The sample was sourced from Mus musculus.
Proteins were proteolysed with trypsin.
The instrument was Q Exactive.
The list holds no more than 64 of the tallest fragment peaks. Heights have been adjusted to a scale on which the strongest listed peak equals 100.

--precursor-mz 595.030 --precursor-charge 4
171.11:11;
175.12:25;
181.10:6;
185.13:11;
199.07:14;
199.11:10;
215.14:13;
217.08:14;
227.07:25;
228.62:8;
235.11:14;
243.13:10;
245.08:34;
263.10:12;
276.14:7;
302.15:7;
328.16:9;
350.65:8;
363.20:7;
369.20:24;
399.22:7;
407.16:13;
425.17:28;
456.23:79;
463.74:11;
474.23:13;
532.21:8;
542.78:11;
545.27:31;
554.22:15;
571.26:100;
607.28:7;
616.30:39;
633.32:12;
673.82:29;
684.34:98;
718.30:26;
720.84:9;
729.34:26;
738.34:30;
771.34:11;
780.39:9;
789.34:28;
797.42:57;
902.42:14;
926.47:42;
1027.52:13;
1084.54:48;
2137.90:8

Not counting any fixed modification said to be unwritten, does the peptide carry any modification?
No, none to report.

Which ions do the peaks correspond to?
175.12 [y1 +R] | 369.20 [y3 +GH] | 456.23 [y4 +S] | 228.62 [y4^2+] | 571.26 [y5 +D] | 684.34 [y6 +I] | 797.42 [y7 +L] | 399.22 [y7^2+] | 926.47 [y8 +E] | 463.74 [y8^2+] | 1027.52 [y9 +T] | 1084.54 [y10 +G] | 542.78 [y10^2+] | 616.30 [y11^2+ +F] | 673.82 [y12^2+ +D] | 738.34 [y13^2+ +E] | 245.08 [b2 +ED] | 718.30 [b6] | 789.34 [b7 +A] | 902.42 [b8 +L] | 554.22 [y5-17] | 780.39 [y7-17] | 729.34 [y13-18^2+] | 227.07 [b2-18] | 425.17 [b4-18] | 771.34 [b7-18] | 217.08 [a2] | 171.11 [internal PT-28] | 181.10 [internal PT-18] | 185.13 [internal AL] | 199.11 [internal PT] | 215.14 [internal LE-28] | 235.11 [internal DF-28] | 243.13 [internal LE] | 263.10 [internal DF] | 276.14 [internal FQ] | 474.23 [internal PTFQ] | 545.27 [internal PTFQA]

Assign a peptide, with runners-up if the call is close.
EDPTFQALEDFGTELIDSGHR
Certainty: 99%

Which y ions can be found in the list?
y1, y3, y4, y5, y6, y7, y8, y9, y10, y11, y12 and y13.

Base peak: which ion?
The annotation at m/z 571.26 is y5, which stands for the last 5 residues (DSGHR), charge 1+.